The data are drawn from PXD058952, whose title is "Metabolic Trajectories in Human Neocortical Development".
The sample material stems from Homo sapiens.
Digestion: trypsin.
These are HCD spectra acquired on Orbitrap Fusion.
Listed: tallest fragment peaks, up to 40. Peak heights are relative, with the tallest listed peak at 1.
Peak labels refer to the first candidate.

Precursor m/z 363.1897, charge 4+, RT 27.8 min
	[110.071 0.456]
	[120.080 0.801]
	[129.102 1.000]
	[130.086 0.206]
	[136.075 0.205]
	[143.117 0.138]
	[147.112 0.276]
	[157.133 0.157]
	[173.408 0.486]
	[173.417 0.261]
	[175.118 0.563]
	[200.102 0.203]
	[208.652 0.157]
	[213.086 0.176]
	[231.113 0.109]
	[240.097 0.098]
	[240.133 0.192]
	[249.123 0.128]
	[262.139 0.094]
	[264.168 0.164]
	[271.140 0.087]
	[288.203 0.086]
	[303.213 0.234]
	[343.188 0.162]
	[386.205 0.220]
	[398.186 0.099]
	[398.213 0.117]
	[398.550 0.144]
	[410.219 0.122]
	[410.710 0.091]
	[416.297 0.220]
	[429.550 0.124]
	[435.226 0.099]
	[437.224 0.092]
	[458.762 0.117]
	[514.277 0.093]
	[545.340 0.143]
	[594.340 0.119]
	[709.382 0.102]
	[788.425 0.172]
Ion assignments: 120.080: imm. F; 175.118: y1; 208.652: y3^2; 240.097: b2-H2O; 264.168: y4-H2O^2; 303.213: y2; 386.205: y6-NH3^2; 398.213: y9^3; 398.550: y9^3 M+1; 416.297: y3; 458.762: y7^2; 514.277: y8-H2O^2; 545.340: y4; 788.425: y6
Rank 1: QEFEKQDELKR
Conf.: 99%
Formula: C62H100N18O22
Share of listed intensity explained: 38%
Bonds covered: 7 of 10
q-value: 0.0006
Precursor neutral mass: 1448.730 Da